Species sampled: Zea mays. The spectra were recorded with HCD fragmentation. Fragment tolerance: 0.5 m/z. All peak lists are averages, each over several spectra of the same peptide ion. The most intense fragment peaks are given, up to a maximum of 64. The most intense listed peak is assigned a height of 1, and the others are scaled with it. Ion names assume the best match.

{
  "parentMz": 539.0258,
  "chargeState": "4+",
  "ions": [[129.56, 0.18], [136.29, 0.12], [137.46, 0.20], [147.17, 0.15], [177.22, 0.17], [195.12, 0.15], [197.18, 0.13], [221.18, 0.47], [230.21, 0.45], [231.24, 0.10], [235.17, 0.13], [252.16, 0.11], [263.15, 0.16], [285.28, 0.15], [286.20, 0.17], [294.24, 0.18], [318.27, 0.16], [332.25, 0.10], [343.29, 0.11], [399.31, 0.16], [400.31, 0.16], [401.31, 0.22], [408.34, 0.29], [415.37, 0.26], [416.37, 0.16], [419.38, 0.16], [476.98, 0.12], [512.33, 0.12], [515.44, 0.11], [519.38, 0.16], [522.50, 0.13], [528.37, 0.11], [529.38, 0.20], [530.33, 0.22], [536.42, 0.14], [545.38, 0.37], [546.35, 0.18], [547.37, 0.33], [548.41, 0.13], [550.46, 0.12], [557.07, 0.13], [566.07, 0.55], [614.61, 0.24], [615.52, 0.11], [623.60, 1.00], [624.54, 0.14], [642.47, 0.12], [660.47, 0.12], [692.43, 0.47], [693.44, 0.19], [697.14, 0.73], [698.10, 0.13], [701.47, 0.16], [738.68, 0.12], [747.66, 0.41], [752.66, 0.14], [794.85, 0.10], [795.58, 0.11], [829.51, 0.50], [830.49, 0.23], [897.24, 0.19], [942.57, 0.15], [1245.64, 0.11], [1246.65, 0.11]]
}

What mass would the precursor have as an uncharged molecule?
Multiplying (m/z − 1.00728) by 4 gives a neutral mass of 2152.074 Da.

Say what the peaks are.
{"623.60": "y10 2+", "697.14": "y11 2+", "566.07": "y9 2+", "829.51": "y6", "692.43": "y5", "230.21": "b2", "747.66": "y12 2+", "545.38": "y4", "547.37": "b5", "408.34": "y3", "415.37": "y6 2+", "830.49": "y6 M+1", "530.33": "b5-NH3", "529.38": "b5-H2O", "693.44": "y5 M+1", "294.24": "y2", "400.31": "b4", "519.38": "a5", "147.17": "y1", "942.57": "y7", "557.07": "y9-H2O 2+", "548.41": "b5 M+1", "522.50": "y8 2+", "660.47": "b6", "642.47": "b6-H2O or y16 3+", "512.33": "b9 2+", "528.37": "y4-NH3", "1245.64": "y10", "343.29": "b3", "1246.65": "y10 M+1"}

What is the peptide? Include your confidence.
TQIGFLTFDSTLHFHNFK - 99%